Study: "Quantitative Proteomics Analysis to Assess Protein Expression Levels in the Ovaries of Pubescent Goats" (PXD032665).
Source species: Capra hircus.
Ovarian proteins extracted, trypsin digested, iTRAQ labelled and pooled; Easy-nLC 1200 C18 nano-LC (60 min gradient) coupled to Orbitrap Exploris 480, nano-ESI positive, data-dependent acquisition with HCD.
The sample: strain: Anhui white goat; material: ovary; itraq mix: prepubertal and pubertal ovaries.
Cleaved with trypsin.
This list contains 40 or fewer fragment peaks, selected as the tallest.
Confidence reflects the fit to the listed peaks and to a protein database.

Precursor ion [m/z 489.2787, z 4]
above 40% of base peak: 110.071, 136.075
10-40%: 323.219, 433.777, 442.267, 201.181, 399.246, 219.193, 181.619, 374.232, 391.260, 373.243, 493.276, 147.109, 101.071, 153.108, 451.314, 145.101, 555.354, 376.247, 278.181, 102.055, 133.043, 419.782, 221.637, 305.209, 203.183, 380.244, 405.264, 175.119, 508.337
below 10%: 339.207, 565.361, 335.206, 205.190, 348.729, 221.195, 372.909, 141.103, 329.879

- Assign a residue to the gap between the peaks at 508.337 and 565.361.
  The gap is 57.024, which matches glycine (G), residue mass 57.021.

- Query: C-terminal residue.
  Lysine (K)

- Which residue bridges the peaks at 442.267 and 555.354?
  The distance between the peaks is 113.087, which fits the residue mass of leucine or isoleucine (L/I), 113.084.

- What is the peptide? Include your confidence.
  * (itraq8)-HLIEMGYLQGGK(itraq8) (confident)

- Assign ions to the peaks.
  110.071 imm H, 136.075 imm Y, 442.267 b1, 399.246 b4^2, 493.276 b6^2, 101.071 imm Q, 451.314 y1, 555.354 b2, 278.181 b2^2, 102.055 imm E, 221.637 b1^2, 305.209 whole tag, 508.337 y2, 565.361 y3

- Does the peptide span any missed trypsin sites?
  There are none.